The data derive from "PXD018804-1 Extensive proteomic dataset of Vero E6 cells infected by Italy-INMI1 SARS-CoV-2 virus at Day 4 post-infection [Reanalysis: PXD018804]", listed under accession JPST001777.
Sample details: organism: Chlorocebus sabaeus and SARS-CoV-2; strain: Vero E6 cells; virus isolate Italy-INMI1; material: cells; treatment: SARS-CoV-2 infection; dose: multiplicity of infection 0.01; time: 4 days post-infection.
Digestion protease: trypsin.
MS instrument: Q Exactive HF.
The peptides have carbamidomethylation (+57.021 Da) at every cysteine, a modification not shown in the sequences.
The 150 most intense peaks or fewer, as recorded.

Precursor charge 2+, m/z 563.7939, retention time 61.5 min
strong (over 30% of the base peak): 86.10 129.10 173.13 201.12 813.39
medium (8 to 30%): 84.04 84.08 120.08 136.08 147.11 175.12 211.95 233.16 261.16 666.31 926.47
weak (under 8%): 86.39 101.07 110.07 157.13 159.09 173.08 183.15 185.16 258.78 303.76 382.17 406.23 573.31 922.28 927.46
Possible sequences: {"SLLFMETSAK": 0.99}
Elemental formula: C50H83N11O16S; Precursor error: -0.7 ppm; Matched intensity: 74%; Residues whose order the peaks leave open: S1-L2, M5-E6, T7-A9
Fragment annotation: 147.11 = y1; 406.23 = y4; 666.31 = y6; 813.39 = y7; 926.47 = y8; 201.12 = b2; 129.10 = y1-H2O; 173.13 = a2; 233.16 = internal-LF-CO; 261.16 = internal-LF; 84.04 = immonium E-H2O; 84.08 = immonium K-NH3; 86.10 = immonium L/I; 120.08 = immonium F